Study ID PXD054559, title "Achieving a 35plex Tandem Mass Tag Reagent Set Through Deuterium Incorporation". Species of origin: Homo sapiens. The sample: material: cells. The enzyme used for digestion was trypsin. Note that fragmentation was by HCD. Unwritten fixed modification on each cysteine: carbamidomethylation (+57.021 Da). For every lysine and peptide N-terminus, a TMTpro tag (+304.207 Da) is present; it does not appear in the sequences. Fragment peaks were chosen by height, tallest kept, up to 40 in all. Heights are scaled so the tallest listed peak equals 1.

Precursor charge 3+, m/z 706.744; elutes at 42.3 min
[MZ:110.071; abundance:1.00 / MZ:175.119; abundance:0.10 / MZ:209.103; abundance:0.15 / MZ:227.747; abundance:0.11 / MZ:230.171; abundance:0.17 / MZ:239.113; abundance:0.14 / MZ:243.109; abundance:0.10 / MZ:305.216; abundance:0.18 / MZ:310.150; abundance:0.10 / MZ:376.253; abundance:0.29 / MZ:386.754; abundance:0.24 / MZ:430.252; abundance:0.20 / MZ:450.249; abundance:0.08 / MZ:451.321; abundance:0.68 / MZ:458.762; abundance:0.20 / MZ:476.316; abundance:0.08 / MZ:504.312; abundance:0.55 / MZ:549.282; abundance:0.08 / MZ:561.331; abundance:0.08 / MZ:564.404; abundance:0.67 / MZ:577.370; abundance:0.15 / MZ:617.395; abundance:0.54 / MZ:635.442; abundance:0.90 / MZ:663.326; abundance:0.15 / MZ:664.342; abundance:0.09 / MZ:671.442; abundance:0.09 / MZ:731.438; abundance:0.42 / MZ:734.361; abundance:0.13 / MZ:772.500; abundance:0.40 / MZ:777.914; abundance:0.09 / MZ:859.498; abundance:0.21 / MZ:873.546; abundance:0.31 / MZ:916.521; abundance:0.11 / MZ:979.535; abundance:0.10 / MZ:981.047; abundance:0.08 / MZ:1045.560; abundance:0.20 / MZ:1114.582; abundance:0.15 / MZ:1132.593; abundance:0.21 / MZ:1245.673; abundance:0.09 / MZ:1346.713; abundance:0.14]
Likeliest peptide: AQINQGESITHALK (99%)
Elemental formula: C80[13C]14H158N22[15N]4O28
Share of listed intensity explained: 81%
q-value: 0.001
From protein: Adenylyl cyclase-associated protein 1 (CAP1, Q01518)
Residues: 259-272
Measured neutral mass: 2117.210 Da
Residues the ladder does not order: none
Identified fragments:
Imm-H 110.07
int. HA 209.10
int. TH 239.11
int. NQ 243.11
intact tag 305.22
int. THA 310.15
b1 376.25
y4(2+) 386.75
y1 451.32
a2 476.32
b2 504.31
y2 564.40
b3 617.40
y3 635.44
b4 731.44
y4 772.50
b12(2+) 777.91
b5 859.50
y5 873.55
b6 916.52
b7 1045.56
b8-H2O 1114.58
b8 1132.59
b9 1245.67
b10 1346.71